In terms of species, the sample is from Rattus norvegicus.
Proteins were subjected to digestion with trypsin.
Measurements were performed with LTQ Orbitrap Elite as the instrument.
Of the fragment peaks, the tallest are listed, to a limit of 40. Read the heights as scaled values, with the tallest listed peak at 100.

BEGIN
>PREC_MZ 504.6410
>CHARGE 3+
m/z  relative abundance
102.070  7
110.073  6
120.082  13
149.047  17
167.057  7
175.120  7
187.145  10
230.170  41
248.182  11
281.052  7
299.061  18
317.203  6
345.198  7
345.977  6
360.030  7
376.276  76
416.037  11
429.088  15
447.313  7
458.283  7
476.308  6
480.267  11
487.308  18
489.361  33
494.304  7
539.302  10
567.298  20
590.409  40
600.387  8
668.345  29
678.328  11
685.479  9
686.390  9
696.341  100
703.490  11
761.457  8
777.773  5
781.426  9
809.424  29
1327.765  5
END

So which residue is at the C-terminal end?
That is lysine (K).

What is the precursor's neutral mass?
Mass (neutral) 1510.901 Da, computed as (m/z − 1.00728) × 3.

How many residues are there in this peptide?
A total of 9 residues.

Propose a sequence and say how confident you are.
(tmt)-SYSEILTLK(tmt)
Est. probability: 0.99
Also possible: nothing close

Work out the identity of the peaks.
230.17 (whole tag), 317.20 (b1), 376.28 (y1), 480.27 (b2), 489.36 (y2), 539.30 (a3), 567.30 (b3), 590.41 (y3), 668.35 (a4), 678.33 (b4-18), 685.48 (y4-18), 696.34 (b4), 703.49 (y4), 781.43 (a5), 809.42 (b5)

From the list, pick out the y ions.
y1, y2, y3 and y4.

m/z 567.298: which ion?
It is b3 at m/z 567.298: the first 3 residues (SYS), charge 1+.

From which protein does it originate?
Autotaxin (Enpp2, Q64610), residues 869 to 877.

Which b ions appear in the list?
b1, b2, b3, b4 and b5.